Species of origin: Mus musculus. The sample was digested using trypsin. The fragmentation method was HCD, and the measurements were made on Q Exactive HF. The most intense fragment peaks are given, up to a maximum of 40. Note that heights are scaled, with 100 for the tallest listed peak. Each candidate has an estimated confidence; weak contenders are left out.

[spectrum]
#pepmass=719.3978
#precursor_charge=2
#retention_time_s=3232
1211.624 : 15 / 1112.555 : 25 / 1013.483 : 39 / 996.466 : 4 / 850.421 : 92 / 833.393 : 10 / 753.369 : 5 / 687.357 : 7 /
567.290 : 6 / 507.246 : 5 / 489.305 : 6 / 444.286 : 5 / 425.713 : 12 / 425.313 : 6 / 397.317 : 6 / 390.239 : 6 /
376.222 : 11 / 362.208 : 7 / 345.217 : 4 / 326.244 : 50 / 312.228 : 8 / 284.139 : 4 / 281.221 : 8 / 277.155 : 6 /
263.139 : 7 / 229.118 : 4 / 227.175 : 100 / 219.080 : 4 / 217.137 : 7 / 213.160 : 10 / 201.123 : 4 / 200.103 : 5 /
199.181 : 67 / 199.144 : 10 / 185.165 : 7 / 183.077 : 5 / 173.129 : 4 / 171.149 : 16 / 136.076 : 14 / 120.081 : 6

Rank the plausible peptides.
1) LLVVYPWTQRY (very strong)

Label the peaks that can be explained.
136.076: imm(Y), 171.149: internal-VV-CO, 185.165: internal-LV-CO, 199.144: internal-VV, 199.181: a2, 213.160: internal-LV, 227.175: b2, 263.139: internal-VY, 284.139: internal-PW, 312.228: internal-LVV, 326.244: b3, 362.208: internal-VVY, 397.317: a4, 425.313: b4, 425.713: y6++, 507.246: y7++, 567.290: y4, 753.369: y5, 833.393: y6-NH3, 850.421: y6, 996.466: y7-NH3, 1013.483: y7, 1112.555: y8, 1211.624: y9

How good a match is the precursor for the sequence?
With a calculated m/z of 719.3981, the error comes to -0.4 ppm.

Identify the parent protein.
Hemoglobin subunit beta-2 (Hbb-b2, P02089), residues 32 to 42; it is shared, with other genes numbering 6.

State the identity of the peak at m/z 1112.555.
The annotation at m/z 1112.555 is y8, which stands for the last 8 residues (VYPWTQRY), charge 1+.